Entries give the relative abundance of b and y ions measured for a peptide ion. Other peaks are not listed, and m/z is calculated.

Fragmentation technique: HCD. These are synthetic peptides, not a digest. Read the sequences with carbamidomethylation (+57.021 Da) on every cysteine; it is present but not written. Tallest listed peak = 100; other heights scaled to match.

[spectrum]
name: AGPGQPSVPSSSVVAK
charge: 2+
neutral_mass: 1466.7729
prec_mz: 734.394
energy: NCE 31
MZ	I(rel)	assignment
1057.589	100	y11
774.436	39	y8
283.140	38	b4
411.199	26	b5
670.364	16	y14++
960.536	6	y10
147.113	5	y1
694.352	4	b8
218.150	4	y2
1242.669	3	y13
529.298	3	y11++
873.504	3	y9
317.218	3	y3
508.251	2	b6
226.119	2	b3
129.066	1	b2

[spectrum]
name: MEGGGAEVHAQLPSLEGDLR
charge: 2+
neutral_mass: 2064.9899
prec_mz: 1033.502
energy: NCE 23
MZ	I(rel)	assignment
886.463	100	y8
288.203	92	y2
1180.542	85	b12
903.461	76	y18++
1198.643	46	y11
868.362	42	b9
1335.702	39	y12
1067.458	38	b11
999.547	36	y9
939.399	35	b10
1778.801	26	b18
731.303	26	b8
1127.605	25	y10
632.234	18	b7
460.251	14	y4
1434.770	8	y13
846.439	6	y16++
782.410	6	y14++
589.294	5	y5
175.119	5	y1

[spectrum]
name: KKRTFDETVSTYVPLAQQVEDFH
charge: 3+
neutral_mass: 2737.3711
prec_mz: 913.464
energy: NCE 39
MZ	I(rel)	assignment
156.077	100	y1
129.102	24	b2++
303.145	20	y2
776.441	16	b6
553.304	14	b9++
1183.574	13	y10
503.769	12	b8++
418.172	11	y3
646.283	10	y5
905.484	10	b7
973.437	9	y8
547.215	8	y4
1006.532	8	b8
453.246	6	b7++
647.344	6	b11++
1105.600	5	b9
1086.521	4	y9
728.875	4	b12++
596.820	3	b10++
413.298	3	b3

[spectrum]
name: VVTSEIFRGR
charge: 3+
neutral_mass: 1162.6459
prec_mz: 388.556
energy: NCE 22
MZ	I(rel)	assignment
483.262	100	y8++
532.796	19	y9++
199.144	7	b2
432.738	4	y7++
389.222	2	y6++
324.701	1	y5++
300.192	1	b3
175.119	1	y1
232.140	1	y2
535.310	1	y4
648.394	1	y5
268.159	1	y4++
777.437	1	y6
466.764	1	b8++

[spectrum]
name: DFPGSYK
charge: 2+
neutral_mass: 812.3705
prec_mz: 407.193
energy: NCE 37
MZ	I(rel)	assignment
454.230	100	y4
551.282	99	y5
147.113	66	y1
310.176	54	y2
276.145	44	y5++
397.208	35	y3
263.103	8	b2

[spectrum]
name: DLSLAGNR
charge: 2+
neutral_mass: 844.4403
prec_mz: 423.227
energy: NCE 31
MZ	I(rel)	assignment
617.337	100	y6
417.220	68	y4
530.305	32	y5
229.118	27	b2
346.183	25	y3
316.150	12	b3
175.119	11	y1
289.162	2	y2
265.656	1	y5++